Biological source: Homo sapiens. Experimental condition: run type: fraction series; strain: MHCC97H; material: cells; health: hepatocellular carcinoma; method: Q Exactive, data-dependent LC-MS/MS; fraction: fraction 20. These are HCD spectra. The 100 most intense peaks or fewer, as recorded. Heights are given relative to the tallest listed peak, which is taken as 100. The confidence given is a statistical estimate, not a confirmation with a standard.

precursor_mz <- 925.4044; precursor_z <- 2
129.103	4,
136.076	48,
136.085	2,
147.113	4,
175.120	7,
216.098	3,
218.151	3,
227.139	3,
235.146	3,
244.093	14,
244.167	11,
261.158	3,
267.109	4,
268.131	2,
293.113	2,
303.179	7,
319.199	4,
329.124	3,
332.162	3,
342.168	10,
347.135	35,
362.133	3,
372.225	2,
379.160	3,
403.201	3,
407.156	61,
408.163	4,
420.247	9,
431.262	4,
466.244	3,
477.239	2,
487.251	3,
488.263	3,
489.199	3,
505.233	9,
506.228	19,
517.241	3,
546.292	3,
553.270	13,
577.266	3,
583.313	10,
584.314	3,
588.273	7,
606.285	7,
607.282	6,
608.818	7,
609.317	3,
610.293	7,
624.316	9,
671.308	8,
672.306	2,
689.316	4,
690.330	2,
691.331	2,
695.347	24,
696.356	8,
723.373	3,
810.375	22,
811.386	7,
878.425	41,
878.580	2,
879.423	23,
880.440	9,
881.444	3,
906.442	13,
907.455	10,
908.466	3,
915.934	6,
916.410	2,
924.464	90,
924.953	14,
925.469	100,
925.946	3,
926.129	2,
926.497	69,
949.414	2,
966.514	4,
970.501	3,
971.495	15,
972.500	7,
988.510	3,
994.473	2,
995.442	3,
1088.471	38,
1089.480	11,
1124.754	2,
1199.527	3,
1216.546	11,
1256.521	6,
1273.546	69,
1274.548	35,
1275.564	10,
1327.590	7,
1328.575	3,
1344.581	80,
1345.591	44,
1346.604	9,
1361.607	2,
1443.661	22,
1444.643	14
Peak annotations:
175.120,y1 +R
303.179,y2 +Q
466.244,y3 +Y
553.270,y4 +S
624.316,y5 +A
695.347,y6 +A
810.375,y7 +D
1088.471,y9 +YD
1216.546,y10 +Q
1273.546,y11 +G
1344.581,y12 +A
1443.661,y13 +V
244.093,b2 +[+42.0106]-NS
407.156,b3 +Y
506.228,b4 +V
577.266,b5 +A
1256.521,y11-17
489.199,b4-17
216.098,a2
379.160,a3
916.410,parent-18^2
136.076,imm. Y
408.163,b3+i
696.356,y6+i
811.386,y7+i
1089.480,y9+i
1274.548,y11+i
1345.591,y12+i
1346.604,y12+2i
Likeliest peptide: [+42.0106]-NSYVAGQYDDAASYQR
Chance of being right: 99%
Calculated mass: 1848.7915 Da | Error: +1.5 ppm | Matched intensity: 46% | Bonds covered: 13 of 15 | Protein match: Glucose-6-phosphate 1-dehydrogenase (G6PD, P11413) | Position in protein: 105-120 | Species: Homo sapiens | Observed mass: 1848.794 Da | Order taken from the database: N1-S2, Y8-D9